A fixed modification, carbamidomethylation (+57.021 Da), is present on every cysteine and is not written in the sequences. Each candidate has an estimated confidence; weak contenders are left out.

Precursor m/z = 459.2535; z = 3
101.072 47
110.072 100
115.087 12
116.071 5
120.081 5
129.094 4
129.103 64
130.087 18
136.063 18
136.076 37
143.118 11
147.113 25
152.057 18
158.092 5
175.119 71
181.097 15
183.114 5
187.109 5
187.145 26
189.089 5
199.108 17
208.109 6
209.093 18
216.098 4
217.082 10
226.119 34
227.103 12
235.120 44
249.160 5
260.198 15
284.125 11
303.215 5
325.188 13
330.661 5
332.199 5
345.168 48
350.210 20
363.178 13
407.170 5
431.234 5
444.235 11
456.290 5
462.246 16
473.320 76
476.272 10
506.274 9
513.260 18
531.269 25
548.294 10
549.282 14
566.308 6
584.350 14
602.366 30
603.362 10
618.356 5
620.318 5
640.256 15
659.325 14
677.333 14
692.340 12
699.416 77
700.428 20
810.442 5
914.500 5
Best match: HPQVSQPEGLKR (99%)
PTMs: none
Chemical formula: C59H98N20O18
Mass error: +1.4 ppm
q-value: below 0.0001
Source protein: Uncharacterized protein (NCU08130, Q7S4K1)
Taxon: Neurospora crassa
Observed mass: 1374.739 Da
Residues whose order the peaks leave open: H1-P2, G9-L10
Peak assignments:
mz,ion
101.07,Imm-Q
110.07,Imm-H
158.09,y1-NH3+
175.12,y1+
187.11,int(VS)
199.11,int(PE-CO)
209.09,int(PE-H2O)
216.10,int(SQ)
226.12,int(PQ)
227.10,int(PE)
235.12,b2+
284.13,int(PEG)
303.22,y2+
325.19,int(PQV)
330.66,b6-NH3++
345.17,b3-H2O+
350.21,y6++
363.18,b3+
444.24,b4-H2O+
456.29,y4-NH3+
462.25,b4+
473.32,y4+
531.27,b5-H2O+
549.28,b5+
584.35,y5-H2O+
602.37,y5+
659.33,b6-H2O+
677.33,b6+
699.42,y6+
810.44,y7-NH3+
914.50,y8+

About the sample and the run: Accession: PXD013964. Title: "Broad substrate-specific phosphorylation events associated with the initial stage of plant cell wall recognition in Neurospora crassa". The material is from Neurospora crassa. The proteins had been digested by trypsin. Acquired on Q Exactive.